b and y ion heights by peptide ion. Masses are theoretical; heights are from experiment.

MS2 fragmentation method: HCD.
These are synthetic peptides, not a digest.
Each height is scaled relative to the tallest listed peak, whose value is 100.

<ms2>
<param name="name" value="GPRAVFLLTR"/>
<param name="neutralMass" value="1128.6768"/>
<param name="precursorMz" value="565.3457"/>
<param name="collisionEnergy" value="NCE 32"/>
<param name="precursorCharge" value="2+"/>
<m_z>854.525 819.509 741.441 649.403 175.119</m_z>
<i>67 67 33 33 100</i>
<ion>"b8" "y7" "b7" "y5" "y1"</ion>
</ms2>

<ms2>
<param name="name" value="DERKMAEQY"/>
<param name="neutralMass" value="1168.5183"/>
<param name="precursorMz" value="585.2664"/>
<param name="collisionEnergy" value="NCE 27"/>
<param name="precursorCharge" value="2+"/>
<m_z>988.452 925.456 860.393 769.355 731.350 660.313 641.260 529.273 527.753 510.219 494.729 463.232 430.700 401.178 385.181 366.179 310.140 245.077 182.081</m_z>
<i>7 1 41 2 19 15 1 8 100 6 75 21 12 8 3 2 23 6 16</i>
<ion>"b8" "y7" "b7" "y6" "b6" "b5" "y5" "b4" "y8 2+" "y4" "b8 2+" "y7 2+" "b7 2+" "b3" "y6 2+" "b6 2+" "y2" "b2" "y1"</ion>
</ms2>

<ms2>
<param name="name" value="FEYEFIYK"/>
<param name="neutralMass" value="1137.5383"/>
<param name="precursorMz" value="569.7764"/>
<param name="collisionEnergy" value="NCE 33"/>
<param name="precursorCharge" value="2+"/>
<m_z>991.477 862.435 699.371 570.329 569.224 440.182 423.260 310.176 277.118 147.113</m_z>
<i>36 100 24 44 6 60 18 61 58 14</i>
<ion>"y7" "y6" "y5" "y4" "b4" "b3" "y3" "y2" "b2" "y1"</ion>
</ms2>

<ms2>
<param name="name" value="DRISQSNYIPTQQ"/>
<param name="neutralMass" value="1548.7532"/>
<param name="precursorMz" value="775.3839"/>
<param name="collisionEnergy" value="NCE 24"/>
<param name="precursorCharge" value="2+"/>
<m_z>1403.691 1275.633 1078.516 1077.532 964.448 801.385 702.349 600.310 586.320 482.728 473.235 376.183 275.135 147.076</m_z>
<i>3 3 27 100 8 2 1 1 5 2 99 2 7 5</i>
<ion>"b12" "b11" "y9" "b9" "b8" "b7" "b12 2+" "b5" "y5" "b8 2+" "y4" "y3" "y2" "y1"</ion>
</ms2>

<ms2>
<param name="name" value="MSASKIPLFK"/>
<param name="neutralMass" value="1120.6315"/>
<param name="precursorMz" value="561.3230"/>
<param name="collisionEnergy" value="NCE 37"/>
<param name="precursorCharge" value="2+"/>
<m_z>990.598 903.566 832.529 828.465 745.497 715.381 618.328 617.402 505.244 504.318 495.803 452.287 416.768 407.265 377.149 373.252 294.181 290.117 219.080 147.113</m_z>
<i>8 6 11 3 6 4 10 17 4 100 11 5 6 6 4 2 40 5 15 26</i>
<ion>"y9" "y8" "y7" "b8" "y6" "b7" "b6" "y5" "b5" "y4" "y9 2+" "y8 2+" "y7 2+" "y3" "b4" "y6 2+" "y2" "b3" "b2" "y1"</ion>
</ms2>

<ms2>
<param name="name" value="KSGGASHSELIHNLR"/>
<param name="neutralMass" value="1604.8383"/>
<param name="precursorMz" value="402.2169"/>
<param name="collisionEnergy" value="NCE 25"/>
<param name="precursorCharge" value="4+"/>
<m_z>695.863 667.352 603.323 559.807 539.305 534.278 493.255 491.277 488.246 477.736 464.244 445.237 421.194 402.551 402.207 383.240 373.540 326.698 313.156 288.203 270.156</m_z>
<i>2 2 2 3 6 1 36 9 2 5 12 3 2 2 100 1 4 1 2 1 6</i>
<ion>"y13 2+" "y12 2+" "y10 2+" "y9 2+" "y4" "b11 2+" "y14 3+" "y8 2+" "b6" "b10 2+" "y13 3+" "y12 3+" "b9 2+" "y10 3+" "b12 3+" "y6 2+" "y9 3+" "y5 2+" "b7 2+" "y2" "y4 2+"</ion>
</ms2>

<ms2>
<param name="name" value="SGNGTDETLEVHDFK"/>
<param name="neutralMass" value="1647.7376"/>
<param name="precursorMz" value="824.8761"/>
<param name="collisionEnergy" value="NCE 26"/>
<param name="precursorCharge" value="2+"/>
<m_z>1502.639 1390.649 1355.571 1333.627 1240.544 1232.579 1117.552 1103.485 1004.417 988.510 887.462 875.374 781.360 774.378 762.290 752.849 751.823 695.828 678.289 667.317 661.242 645.336 616.793 546.267 532.200 417.173 409.208 316.125 294.181 259.104 147.113 145.061</m_z>
<i>8 22 32 20 17 59 40 11 13 62 43 6 15 57 9 41 3 37 3 11 10 58 5 100 18 13 50 20 85 10 17 7</i>
<ion>"b14" "y12" "b13" "y11" "b12" "y10" "y9" "b11" "b10" "y8" "y7" "b9" "y14 2+" "y6" "b8" "y13 2+" "b14 2+" "y12 2+" "b13 2+" "y11 2+" "b7" "y5" "y10 2+" "y4" "b6" "b5" "y3" "b4" "y2" "b3" "y1" "b2"</ion>
</ms2>

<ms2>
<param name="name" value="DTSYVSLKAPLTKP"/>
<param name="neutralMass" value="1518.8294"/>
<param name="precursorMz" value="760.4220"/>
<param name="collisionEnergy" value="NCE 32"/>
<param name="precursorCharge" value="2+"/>
<m_z>1404.773 1303.762 1276.678 1216.730 1175.631 1062.547 1053.667 965.494 954.598 894.457 867.566 766.362 754.482 702.890 653.278 652.385 626.387 608.869 566.246 555.350 531.777 527.337 477.803 467.177 458.297 345.213 304.114 244.166 217.082 116.071</m_z>
<i>6 8 31 10 33 10 42 94 100 8 21 15 38 15 23 19 31 10 46 75 6 12 10 67 6 19 71 79 56 69</i>
<ion>"b13" "y12" "b12" "y11" "b11" "b10" "y10" "b9" "y9" "b8" "y8" "b7" "y7" "b13 2+" "b6" "y12 2+" "y6" "y11 2+" "b5" "y5" "b10 2+" "y10 2+" "y9 2+" "b4" "y4" "y3" "b3" "y2" "b2" "y1"</ion>
</ms2>

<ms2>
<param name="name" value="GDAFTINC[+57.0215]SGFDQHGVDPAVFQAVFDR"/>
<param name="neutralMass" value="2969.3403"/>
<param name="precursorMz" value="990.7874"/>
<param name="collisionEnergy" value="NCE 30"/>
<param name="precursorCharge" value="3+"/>
<m_z>1557.781 1420.722 1363.700 1290.600 1264.632 1240.077 1183.535 1149.605 1126.513 1046.498 1002.982 981.515 900.937 882.447 843.423 779.394 735.378 607.320 492.209 437.214 391.161 244.093 175.119 173.056</m_z>
<i>6 27 4 24 24 24 48 100 15 26 10 13 4 31 4 11 11 13 12 14 4 37 23 3</i>
<ion>"y14" "y13" "y12" "y23 2+" "y11" "y22 2+" "y21 2+" "y10" "y20 2+" "y19 2+" "y18 2+" "y8" "y16 2+" "y7" "y15 2+" "y14 2+" "y6" "y5" "b5" "y3" "b4" "b3" "y1" "b2"</ion>
</ms2>

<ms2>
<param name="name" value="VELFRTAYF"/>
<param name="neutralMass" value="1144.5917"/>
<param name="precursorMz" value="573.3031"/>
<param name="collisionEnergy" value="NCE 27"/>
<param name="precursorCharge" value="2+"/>
<m_z>1046.531 980.520 917.488 817.457 804.404 746.420 657.336 645.372 490.764 459.248 409.232 373.713 342.202 329.150 229.118 166.086</m_z>
<i>18 27 80 34 32 3 10 5 3 5 8 2 10 30 100 50</i>
<ion>"y8" "b8" "y7" "b7" "y6" "b6" "y5" "b5" "b8 2+" "y7 2+" "b7 2+" "b6 2+" "b3" "y2" "b2" "y1"</ion>
</ms2>

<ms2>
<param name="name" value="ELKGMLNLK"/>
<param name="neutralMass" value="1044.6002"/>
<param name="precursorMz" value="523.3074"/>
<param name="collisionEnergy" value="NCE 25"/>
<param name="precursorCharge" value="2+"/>
<m_z>899.502 803.481 786.418 675.386 672.375 618.364 559.291 487.324 458.786 428.250 402.244 374.240 371.229 260.197 244.166 243.134 147.113</m_z>
<i>7 32 4 84 2 7 2 14 80 3 100 9 4 12 2 16 29</i>
<ion>"b8" "y7" "b7" "y6" "b6" "y5" "b5" "y4" "y8 2+" "b4" "y7 2+" "y3" "b3" "y2" "y4 2+" "b2" "y1"</ion>
</ms2>

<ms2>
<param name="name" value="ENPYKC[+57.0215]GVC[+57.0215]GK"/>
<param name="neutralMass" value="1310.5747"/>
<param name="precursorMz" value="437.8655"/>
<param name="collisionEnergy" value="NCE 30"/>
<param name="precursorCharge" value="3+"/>
<m_z>971.444 808.380 680.285 591.773 534.752 520.255 486.225 463.233 404.694 364.165 341.146 340.646 244.093 204.134 147.113</m_z>
<i>17 34 53 1 100 29 37 10 24 44 1 3 10 15 10</i>
<ion>"y8" "y7" "y6" "y10 2+" "y9 2+" "y5" "y8 2+" "y4" "y7 2+" "y3" "b3" "y6 2+" "b2" "y2" "y1"</ion>
</ms2>